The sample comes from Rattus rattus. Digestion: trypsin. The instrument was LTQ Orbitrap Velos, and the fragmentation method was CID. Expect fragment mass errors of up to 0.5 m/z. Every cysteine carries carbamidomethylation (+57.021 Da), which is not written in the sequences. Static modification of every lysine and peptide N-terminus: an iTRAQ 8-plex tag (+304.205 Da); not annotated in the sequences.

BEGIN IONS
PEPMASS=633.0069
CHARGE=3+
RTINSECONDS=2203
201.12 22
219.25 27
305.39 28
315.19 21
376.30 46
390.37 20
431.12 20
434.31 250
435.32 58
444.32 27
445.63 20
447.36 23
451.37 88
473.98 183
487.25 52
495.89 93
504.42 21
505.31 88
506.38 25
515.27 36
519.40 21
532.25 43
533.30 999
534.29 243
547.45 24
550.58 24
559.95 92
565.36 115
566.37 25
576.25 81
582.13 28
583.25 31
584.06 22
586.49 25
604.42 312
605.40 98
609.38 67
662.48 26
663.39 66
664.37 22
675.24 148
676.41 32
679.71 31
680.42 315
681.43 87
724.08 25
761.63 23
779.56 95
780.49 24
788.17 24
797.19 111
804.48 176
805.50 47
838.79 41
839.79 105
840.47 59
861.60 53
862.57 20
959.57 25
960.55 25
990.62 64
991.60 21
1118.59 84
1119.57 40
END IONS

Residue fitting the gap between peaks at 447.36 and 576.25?
It works out to 128.89, which fits glutamate (E) (residue mass 129.04).

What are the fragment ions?
451.37 (y1 +K), 565.36 (y2 +N), 680.42 (y3 +D), 779.56 (y4 +V), 390.37 (y4^2), 376.30 (b1 +A), 447.36 (b2 +A), 576.25 (b3 +E), 804.48 (b5 +VE), 861.60 (b6 +G), 990.62 (b7 +E), 495.89 (b7^2), 1118.59 (b8 +Q), 559.95 (b8^2), 609.38 (b9^2 +V), 724.08 (b11^2 +DN), 434.31 (y1-NH3), 662.48 (y3-H2O), 663.39 (y3-NH3), 435.32 (y1-NH3 13C), 566.37 (y2 13C), 664.37 (y3-NH3 13C), 681.43 (y3 13C), 780.49 (y4 13C), 805.50 (b5 13C), 862.57 (b6 13C), 991.60 (b7 13C), 1119.57 (b8 13C)

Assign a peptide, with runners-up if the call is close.
1) AAEVEGEQVDNK, 99%

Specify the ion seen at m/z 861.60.
It is b6 at m/z 861.60: the first 6 residues (AAEVEG), charge 1+.